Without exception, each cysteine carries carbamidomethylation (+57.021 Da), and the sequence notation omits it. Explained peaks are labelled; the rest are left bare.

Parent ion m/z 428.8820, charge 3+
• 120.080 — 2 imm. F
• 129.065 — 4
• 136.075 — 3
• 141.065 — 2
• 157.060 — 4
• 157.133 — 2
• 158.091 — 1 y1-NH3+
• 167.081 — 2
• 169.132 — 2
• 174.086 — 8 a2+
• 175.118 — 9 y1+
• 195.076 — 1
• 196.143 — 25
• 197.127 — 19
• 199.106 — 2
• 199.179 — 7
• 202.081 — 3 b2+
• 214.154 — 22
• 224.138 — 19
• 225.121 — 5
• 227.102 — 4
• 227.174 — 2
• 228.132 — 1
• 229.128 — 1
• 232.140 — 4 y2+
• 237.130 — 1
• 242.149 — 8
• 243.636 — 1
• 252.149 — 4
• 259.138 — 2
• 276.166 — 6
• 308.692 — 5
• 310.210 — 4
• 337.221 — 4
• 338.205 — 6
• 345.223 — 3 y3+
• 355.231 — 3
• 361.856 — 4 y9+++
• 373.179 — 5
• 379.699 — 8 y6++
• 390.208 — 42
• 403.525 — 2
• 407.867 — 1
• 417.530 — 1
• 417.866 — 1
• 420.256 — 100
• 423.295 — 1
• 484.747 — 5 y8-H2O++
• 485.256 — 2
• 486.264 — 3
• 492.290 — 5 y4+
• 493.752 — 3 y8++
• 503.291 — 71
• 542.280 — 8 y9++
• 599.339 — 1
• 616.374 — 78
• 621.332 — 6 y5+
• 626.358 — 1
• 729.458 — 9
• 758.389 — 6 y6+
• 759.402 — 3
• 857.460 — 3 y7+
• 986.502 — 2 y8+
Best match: NSPEVHEFIGR
Confidence: probable, 90%
Could also be: none close
Modifications: none
Calculated mass: 1283.6258 Da
Error: -1.3 ppm
Share of listed intensity explained: 14%
Cleavages seen: 9 of 10
Order not shown by the fragments: N1-S2

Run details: Sample origin: Caenorhabditis elegans. The sample: material: embryos; treatment: heat stress (26 °C); extract: GFP-Trap immunoprecipitation. Peptides were produced with trypsin as the protease. Instrument and fragmentation method: Orbitrap Exploris 480, HCD.